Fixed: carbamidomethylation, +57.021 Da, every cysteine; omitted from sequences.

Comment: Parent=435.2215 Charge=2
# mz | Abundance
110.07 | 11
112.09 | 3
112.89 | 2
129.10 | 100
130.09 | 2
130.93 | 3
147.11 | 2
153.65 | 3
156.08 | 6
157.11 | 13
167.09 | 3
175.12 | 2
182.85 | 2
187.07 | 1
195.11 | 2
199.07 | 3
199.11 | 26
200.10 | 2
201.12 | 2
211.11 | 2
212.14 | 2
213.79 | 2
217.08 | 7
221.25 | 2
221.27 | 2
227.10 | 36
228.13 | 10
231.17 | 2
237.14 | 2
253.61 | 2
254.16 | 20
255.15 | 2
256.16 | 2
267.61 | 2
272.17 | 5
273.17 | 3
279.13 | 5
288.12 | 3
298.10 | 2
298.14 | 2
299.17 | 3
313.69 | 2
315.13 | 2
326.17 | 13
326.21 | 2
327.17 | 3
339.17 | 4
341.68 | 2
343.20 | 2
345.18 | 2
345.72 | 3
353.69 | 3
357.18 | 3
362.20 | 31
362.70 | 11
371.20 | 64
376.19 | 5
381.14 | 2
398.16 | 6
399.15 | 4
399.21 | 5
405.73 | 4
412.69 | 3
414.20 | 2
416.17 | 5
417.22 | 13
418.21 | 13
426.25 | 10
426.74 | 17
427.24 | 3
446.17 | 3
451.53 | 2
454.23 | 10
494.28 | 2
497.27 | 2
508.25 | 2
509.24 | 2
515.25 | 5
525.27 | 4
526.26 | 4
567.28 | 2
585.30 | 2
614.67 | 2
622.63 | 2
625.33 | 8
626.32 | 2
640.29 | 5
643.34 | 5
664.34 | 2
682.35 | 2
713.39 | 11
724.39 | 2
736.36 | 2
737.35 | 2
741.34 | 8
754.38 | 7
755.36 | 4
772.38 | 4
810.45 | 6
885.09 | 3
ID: KESYSQK (prob. 0.30); or PEYYGIK (prob. 0.10)
Precursor neutral mass: 868.428 Da
Identified fragments for the first candidate: y1-H2O = 129.10; y1-NH3 = 130.09; y1 = 147.11; b5(2+) = 298.14; b3-H2O = 327.17; b3 = 345.18; y3 = 362.20; b4 = 508.25; y4 = 525.27; y6 = 741.34

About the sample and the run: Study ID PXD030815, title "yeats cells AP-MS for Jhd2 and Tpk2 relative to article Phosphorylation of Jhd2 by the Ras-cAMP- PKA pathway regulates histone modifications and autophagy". This sample is of Saccharomyces cerevisiae origin. Sample conditions: material: affinity-purified protein complexes from cell lysate; medium: YPD rich medium; time: grown to OD600 1.0; extract: anti-FLAG or IgG bead affinity purification, on-bead trypsin digest. Protease: trypsin. The instrument was Q Exactive HF, and the fragmentation method was HCD.